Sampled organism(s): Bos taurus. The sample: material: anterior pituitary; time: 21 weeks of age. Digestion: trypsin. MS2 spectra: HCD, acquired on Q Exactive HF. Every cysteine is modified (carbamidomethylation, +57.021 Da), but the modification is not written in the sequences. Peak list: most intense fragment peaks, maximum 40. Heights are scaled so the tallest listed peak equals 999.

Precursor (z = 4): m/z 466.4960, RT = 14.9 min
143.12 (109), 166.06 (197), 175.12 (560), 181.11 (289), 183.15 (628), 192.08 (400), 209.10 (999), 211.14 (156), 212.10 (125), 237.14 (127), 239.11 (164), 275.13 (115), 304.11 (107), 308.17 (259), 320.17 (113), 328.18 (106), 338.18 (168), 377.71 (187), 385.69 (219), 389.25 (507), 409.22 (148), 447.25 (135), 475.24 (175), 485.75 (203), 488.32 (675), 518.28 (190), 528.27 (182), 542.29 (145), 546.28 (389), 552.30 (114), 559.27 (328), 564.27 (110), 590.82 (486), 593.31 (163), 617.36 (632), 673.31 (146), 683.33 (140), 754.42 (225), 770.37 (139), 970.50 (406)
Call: AHVTHHPISEHEVTLR (confidence 99%)
Modifications: none; Chemical formula: C81H127N27O24; Calculated monoisotopic mass: 1861.9547 Da; Precursor error: +0.1 ppm; Explained intensity: 80%; Bond coverage: 12 of 15; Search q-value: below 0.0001; Neutral mass: 1861.955 Da; Order not fixed by the main ion series: A1-H2, S9-E10, T14-L15
Ion assignments: 175.12: y1 | 181.11: a2 | 183.15: int(PI-CO) | 209.10: b2 | 211.14: int(PI) | 237.14: int(HV) | 239.11: int(TH) | 275.13: int(HH) | 308.17: b3 | 320.17: int(HVT-H2O) | 338.18: int(HVT) | 377.71: y6 2+ | 389.25: y3 | 409.22: b4 | 475.24: int(HVTH) | 485.75: y8 2+ | 488.32: y4 | 518.28: a5 | 528.27: b5-H2O | 542.29: y9 2+ | 546.28: b5 | 552.30: y14 3+ | 564.27: int(PISEH) | 590.82: y10 2+ | 617.36: y5 | 683.33: b6 | 754.42: y6 | 970.50: y8